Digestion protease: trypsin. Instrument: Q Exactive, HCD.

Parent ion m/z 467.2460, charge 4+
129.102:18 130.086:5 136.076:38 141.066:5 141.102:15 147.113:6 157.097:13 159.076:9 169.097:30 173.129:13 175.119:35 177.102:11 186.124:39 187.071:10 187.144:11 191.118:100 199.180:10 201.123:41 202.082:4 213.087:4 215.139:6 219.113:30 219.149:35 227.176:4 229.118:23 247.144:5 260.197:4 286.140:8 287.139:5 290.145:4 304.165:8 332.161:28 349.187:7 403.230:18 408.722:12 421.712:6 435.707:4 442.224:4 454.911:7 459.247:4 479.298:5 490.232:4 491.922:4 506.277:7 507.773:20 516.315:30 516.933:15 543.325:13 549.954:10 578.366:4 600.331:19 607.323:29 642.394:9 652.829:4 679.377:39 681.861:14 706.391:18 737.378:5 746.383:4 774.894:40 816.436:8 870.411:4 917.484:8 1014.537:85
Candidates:
1) AFVGEYK(+57.02)PTHYLLDR (confidence 0.90)
Modified residues: carbamidomethylation on K7
Formula: C87H128N22O24
Theoretical neutral mass: 1864.9472 Da
Precursor error: +4.1 ppm
Cleavages seen: 13 of 14
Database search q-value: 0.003
Protein's organism: Acetivibrio thermocellus
Measured neutral mass: 1864.955 Da
What each peak is: 175.119 -> y1 | 290.145 -> y2 | 403.230 -> y3 | 516.315 -> y4 | 679.377 -> y5 | 816.436 -> y6 | 408.722 -> y6^2 | 917.484 -> y7 | 459.247 -> y7^2 | 1014.537 -> y8 | 507.773 -> y8^2 | 600.331 -> y9^2 | 681.861 -> y10^2 | 454.911 -> y10^3 | 746.383 -> y11^2 | 774.894 -> y12^2 | 516.933 -> y12^3 | 549.954 -> y13^3 | 219.113 -> b2 | 737.378 -> y11-18^2 | 191.118 -> a2 | 129.102 -> int VG-28 | 157.097 -> int VG | 159.076 -> int GE-28 | 187.071 -> int GE | 199.180 -> int LL-28 | 201.123 -> int LD-28 | 219.149 -> int FV-28 | 227.176 -> int LL | 229.118 -> int LD | 247.144 -> int FV | 286.140 -> int VGE | 304.165 -> int FVG | 349.187 -> int YK(+57.02) | 136.076 -> Imm-Y